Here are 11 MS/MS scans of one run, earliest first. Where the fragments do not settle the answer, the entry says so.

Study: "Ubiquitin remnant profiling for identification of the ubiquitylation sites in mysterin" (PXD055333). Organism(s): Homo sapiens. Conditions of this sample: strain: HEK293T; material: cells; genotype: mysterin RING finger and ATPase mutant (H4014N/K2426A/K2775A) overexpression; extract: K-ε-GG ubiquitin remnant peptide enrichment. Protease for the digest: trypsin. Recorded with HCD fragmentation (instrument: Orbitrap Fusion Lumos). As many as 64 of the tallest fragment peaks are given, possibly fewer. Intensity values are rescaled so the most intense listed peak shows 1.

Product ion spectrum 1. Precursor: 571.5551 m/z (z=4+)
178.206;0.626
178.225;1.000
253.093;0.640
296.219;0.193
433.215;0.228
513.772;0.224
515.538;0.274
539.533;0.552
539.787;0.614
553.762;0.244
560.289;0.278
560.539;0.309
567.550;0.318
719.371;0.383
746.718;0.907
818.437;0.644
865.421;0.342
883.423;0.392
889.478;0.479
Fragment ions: no ion series assigned
Putative peptide: none found

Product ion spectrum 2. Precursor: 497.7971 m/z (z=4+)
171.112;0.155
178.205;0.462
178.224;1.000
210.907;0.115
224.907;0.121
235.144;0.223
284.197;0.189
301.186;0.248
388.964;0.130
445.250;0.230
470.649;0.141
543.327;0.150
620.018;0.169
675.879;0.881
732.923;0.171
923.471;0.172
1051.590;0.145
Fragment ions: no ion series assigned
Putative peptide: not identified

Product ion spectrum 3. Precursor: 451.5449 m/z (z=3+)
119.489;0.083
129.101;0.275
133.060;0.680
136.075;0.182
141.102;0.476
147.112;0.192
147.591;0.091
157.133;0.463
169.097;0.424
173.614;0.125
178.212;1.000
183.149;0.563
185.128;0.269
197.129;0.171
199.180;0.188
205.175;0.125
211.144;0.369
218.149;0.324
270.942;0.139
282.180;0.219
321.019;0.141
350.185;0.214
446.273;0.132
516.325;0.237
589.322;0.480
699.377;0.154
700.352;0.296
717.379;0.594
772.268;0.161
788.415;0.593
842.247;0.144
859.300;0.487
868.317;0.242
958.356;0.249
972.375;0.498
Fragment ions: no ion series assigned
Putative peptide: unknown

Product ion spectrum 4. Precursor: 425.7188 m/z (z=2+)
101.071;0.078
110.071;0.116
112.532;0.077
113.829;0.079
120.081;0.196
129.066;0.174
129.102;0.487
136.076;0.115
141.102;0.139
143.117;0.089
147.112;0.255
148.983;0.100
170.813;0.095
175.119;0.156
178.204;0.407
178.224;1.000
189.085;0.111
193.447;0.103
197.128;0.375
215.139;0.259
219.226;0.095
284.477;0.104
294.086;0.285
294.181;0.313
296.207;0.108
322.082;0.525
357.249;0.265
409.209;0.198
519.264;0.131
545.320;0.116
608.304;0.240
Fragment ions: no ion series assigned
Putative peptide: no reliable match

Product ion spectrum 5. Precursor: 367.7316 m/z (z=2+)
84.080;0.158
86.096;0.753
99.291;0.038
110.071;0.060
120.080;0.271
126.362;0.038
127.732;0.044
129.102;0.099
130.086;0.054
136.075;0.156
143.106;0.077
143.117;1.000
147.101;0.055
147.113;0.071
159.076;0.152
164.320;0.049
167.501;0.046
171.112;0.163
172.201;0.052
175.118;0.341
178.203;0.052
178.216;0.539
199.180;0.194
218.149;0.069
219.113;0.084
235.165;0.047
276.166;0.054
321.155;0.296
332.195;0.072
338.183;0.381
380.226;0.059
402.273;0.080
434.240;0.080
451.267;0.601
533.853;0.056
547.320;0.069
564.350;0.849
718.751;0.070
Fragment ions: no ion series assigned
Putative peptide: none found

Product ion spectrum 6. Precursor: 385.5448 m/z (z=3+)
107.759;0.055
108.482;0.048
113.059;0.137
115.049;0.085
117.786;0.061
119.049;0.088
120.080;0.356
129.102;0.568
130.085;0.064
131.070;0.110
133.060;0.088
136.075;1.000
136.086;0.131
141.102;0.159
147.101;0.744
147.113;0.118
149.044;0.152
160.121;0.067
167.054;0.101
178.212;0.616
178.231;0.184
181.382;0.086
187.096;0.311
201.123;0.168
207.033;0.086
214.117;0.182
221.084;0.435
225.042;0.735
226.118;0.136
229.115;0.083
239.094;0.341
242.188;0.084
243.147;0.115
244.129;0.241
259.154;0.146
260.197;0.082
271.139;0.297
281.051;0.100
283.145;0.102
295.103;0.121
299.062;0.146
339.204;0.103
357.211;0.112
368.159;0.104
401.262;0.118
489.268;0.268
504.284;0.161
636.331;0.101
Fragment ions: no ion series assigned
Putative peptide: no reliable match

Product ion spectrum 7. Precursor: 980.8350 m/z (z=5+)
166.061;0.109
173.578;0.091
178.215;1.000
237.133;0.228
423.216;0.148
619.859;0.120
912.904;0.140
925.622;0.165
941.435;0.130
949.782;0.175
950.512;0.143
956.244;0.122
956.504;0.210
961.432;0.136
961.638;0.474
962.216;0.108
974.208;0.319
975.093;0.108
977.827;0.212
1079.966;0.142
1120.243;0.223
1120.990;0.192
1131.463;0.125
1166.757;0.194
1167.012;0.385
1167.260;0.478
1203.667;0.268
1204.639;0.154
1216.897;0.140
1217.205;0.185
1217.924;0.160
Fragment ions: no ion series assigned
Putative peptide: no peptide assigned

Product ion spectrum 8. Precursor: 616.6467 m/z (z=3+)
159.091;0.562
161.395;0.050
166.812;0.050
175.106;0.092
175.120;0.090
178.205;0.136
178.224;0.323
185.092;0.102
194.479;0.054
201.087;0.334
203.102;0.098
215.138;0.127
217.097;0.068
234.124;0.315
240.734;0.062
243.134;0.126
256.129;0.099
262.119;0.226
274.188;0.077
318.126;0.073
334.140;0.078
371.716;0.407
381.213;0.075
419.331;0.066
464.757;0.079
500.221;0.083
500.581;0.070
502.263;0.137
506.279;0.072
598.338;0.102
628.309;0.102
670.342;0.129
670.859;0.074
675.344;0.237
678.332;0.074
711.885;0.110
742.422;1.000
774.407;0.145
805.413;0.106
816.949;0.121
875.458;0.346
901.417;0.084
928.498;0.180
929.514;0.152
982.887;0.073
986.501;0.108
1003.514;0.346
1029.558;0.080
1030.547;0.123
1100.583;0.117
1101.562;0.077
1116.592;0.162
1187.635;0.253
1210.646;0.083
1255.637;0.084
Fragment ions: no ion series assigned
Putative peptide: unidentified

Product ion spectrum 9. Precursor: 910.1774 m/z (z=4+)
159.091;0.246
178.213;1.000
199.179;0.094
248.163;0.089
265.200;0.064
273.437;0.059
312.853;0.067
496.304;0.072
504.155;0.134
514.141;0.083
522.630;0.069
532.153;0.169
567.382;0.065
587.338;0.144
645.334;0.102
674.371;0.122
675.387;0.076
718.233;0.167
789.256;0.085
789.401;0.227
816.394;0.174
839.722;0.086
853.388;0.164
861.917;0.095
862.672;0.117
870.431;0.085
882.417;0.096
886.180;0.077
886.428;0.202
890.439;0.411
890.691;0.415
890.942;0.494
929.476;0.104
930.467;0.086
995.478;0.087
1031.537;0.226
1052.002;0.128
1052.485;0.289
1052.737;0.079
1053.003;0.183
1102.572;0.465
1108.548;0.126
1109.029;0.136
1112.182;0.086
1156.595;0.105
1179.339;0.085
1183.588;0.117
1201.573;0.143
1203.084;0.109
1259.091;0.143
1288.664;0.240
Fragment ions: no ion series assigned
Putative peptide: no reliable match

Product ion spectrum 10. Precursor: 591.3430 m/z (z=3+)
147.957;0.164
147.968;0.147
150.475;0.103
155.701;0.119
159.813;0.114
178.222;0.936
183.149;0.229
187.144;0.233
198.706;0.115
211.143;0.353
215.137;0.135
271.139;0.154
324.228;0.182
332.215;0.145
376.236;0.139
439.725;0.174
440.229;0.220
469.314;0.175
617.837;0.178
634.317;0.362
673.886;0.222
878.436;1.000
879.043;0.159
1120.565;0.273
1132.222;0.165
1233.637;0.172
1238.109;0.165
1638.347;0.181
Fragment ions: no ion series assigned
Putative peptide: unknown

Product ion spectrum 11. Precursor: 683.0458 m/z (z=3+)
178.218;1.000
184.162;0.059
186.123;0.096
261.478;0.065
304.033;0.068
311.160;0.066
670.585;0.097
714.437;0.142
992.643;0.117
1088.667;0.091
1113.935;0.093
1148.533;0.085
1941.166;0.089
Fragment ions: [(1088.667, "y10"), (714.437, "y12++ +PK(+114.04)"), (186.123, "a2")]
Putative peptide: NVDGFSPK(+114.04)PVTLLASLFK
Posterior probability: 55%